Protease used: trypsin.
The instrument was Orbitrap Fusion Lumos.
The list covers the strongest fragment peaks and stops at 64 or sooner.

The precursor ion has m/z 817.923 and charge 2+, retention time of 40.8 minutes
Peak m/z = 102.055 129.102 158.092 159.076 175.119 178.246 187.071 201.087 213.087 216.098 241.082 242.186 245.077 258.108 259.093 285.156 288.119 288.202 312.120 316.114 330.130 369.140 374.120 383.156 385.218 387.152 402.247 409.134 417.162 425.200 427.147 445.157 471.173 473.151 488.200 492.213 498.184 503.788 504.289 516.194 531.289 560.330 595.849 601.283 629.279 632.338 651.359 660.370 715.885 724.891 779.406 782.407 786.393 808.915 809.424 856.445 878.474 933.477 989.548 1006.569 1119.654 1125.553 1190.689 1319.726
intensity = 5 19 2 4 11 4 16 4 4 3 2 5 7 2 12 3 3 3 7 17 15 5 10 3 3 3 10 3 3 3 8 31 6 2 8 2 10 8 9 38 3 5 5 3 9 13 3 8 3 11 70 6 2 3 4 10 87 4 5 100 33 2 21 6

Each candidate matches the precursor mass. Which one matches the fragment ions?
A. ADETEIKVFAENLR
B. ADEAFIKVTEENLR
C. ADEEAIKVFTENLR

Answer C: ADEEAIKVFTENLR.

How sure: confident
Peaks accounted for:
ion	m/z
y1 +R	175.119
y2 +L	288.202
y3 +N	402.247
y4 +E	531.289
y5 +T	632.338
y6 +F	779.406
y7 +V	878.474
y8 +K	1006.569
y8^2	503.788
y9 +I	1119.654
y9^2	560.330
y10 +A	1190.689
y10^2	595.849
y11 +E	1319.726
y11^2	660.370
y12^2 +E	724.891
y13^2 +D	782.407
b2 +AD	187.071
b3 +E	316.114
b4 +E	445.157
b5 +A	516.194
b6 +I	629.279
b8 +KV	856.445
y1-NH3	158.092
y3-NH3	385.218
y8-NH3	989.548
y11-H2O^2	651.359
y12-H2O^2	715.885
b4-H2O	427.147
b5-H2O	498.184
a2	159.076
a3	288.119
a4	417.162
a5	488.200
a6	601.283
precursor-H2O^2	808.915
EA internal	201.087
EE-H2O internal	241.082
IK internal	242.186
DE internal	245.077
EE internal	259.093
EEA-H2O internal	312.120
EEA internal	330.130
DEE internal	374.120
FTEN internal	492.213
E immonium	102.055
y8^2 isotope	504.289
precursor-H2O^2 isotope	809.424